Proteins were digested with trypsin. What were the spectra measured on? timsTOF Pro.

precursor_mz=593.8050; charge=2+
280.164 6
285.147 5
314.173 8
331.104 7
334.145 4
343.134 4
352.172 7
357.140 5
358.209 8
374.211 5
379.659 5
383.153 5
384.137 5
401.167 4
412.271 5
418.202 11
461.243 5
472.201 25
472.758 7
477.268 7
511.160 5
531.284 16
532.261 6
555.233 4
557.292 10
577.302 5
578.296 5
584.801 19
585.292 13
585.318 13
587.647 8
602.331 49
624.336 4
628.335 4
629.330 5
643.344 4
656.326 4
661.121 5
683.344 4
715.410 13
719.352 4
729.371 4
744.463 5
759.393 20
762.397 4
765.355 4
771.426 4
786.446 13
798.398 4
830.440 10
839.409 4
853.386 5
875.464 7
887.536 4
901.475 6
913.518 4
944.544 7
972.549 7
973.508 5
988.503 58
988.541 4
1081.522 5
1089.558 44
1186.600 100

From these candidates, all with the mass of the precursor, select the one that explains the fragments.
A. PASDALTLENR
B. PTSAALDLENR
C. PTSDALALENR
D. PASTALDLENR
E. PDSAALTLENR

C
b and y ion matches: 4 for A, 8 for B, 13 for C, 6 for D and 4 for E.

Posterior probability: 99%
Peak labels: {"418.202": "y3", "531.284": "y4", "602.331": "y5", "715.410": "y6", "358.209": "y6++", "786.446": "y7", "901.475": "y8", "988.503": "y9", "1089.558": "y10", "401.167": "b4", "472.201": "b5", "585.292": "b6", "656.326": "b7", "383.153": "b4-H2O", "557.292": "a6", "628.335": "a7", "584.801": "p-H2O++", "1186.600": "p", "314.173": "internal ALE"}